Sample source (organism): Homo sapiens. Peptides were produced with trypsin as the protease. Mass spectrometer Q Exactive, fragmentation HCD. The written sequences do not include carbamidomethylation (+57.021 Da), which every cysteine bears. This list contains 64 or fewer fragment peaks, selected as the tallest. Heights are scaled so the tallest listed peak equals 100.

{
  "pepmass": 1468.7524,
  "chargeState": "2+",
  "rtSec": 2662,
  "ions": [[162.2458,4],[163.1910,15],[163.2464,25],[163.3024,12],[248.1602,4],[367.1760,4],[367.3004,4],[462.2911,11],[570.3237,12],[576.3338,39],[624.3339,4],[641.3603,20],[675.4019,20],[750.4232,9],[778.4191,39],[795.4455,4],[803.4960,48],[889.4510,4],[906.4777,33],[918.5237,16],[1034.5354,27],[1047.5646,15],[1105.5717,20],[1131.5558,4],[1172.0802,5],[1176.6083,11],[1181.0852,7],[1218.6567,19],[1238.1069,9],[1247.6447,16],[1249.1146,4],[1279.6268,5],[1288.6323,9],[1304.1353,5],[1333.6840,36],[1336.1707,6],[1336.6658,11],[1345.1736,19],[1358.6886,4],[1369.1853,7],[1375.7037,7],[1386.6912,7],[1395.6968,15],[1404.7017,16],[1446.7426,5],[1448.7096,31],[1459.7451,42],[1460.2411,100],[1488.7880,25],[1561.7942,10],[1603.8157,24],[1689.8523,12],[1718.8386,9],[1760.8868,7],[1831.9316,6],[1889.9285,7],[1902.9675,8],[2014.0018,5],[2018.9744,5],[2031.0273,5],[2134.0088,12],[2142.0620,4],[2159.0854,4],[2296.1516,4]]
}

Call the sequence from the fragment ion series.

Precursor (2+) at m/z 1468.7524: neutral mass 2935.490 Da.

y series from the C-terminal end, starting value H2O + H+ (19.018):
y2 248.1602: +229.1424 = possibly K + T
y4 462.2911: +214.1309 = possibly L/I + T
y5 576.3338: +114.0427 = N
y6 675.4019: +99.0681 = V
y7 803.4960: +128.0941 = K
y8 918.5237: +115.0277 = D
y9 1047.5646: +129.0409 = E
y10 1176.6083: +129.0437 = E
y11 1247.6447: +71.0364 = A
y12 1375.7037: +128.0590 = Q
y13 1488.7880: +113.0843 = L/I
y14 1603.8157: +115.0277 = D
y15 1718.8386: +115.0229 = D
y16 1831.9316: +113.0930 = L/I
y17 1902.9675: +71.0359 = A
y18 2031.0273: +128.0598 = Q
y19 2159.0854: +128.0581 = Q
y20 2296.1516: +137.0662 = H
Beyond the last y ion, up to the whole peptide (MH+): 640.35 = an unresolved gap

b ladder, starting at 1.007 for a proton, read from the N-terminus:
b ion 570.3237: +569.3164 = an unresolved gap
b ion 641.3603: +71.0366 = A
b ion 778.4191: +137.0588 = H
b ion 906.4777: +128.0586 = Q
b ion 1034.5354: +128.0577 = Q
b ion 1105.5717: +71.0363 = A
b ion 1218.6567: +113.0850 = L/I
b ion 1333.6840: +115.0273 = D
b ion 1448.7096: +115.0256 = D
b ion 1561.7942: +113.0846 = L/I
b ion 1689.8523: +128.0581 = Q
b ion 1760.8868: +71.0345 = A
b ion 1889.9285: +129.0417 = E
b ion 2018.9744: +129.0459 = E
b ion 2134.0088: +115.0344 = D

What the steps support is [569.3164 Da]AHQQALDDLQAEEDKVN[214.1309 Da][229.1424 Da]; they leave the rest open. Each L may be isoleucine.

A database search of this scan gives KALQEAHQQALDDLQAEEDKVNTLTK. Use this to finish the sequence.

KALQE weighs 569.317, for the gap of 569.3164.
TL weighs 214.132, for the gap of 214.1309.
TK weighs 229.143, for the gap of 229.1424.
Its calculated mass is 2935.489 Da, and the precursor gives 2935.490.

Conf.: 99%
Assigned peaks: prec-NH3++ (1460.2411), y7 (803.4960), prec-H2O++ (1459.7451), y5 (576.3338), b7 (778.4191), b12 (1333.6840), b8 (906.4777), b13 (1448.7096), b9 (1034.5354), y13 (1488.7880), y14 (1603.8157), b10 (1105.5717), b6 (641.3603), y6 (675.4019), b24++ (1345.1736), b11 (1218.6567), y8 (918.5237), y11 (1247.6447), y25++ (1404.7017), y9 (1047.5646), b25++ (1395.6968), b15 (1689.8523), b19 (2134.0088), b5 (570.3237), b24-NH3++ (1336.6658), y10 (1176.6083), y4 (462.2911), b14 (1561.7942), b22++ (1238.1069), b23++ (1288.6323), a7 (750.4232), y15 (1718.8386), y17 (1902.9675), y24++ (1369.1853), y12 (1375.7037), b21++ (1181.0852), b16 (1760.8868), b17 (1889.9285), b25-H2O++ (1386.6912), y16 (1831.9316), b24-H2O++ (1336.1707), b23-H2O++ (1279.6268), b18 (2018.9744), y18-NH3 (2014.0018), y23-NH3++ (1304.1353), y18 (2031.0273), b21-H2O++ (1172.0802), y20 (2296.1516), b8-NH3 (889.4510), b6-NH3 (624.3339), y19-NH3 (2142.0620), y19 (2159.0854), b20++ (1131.5558), y2 (248.1602), y12-NH3 (1358.6886)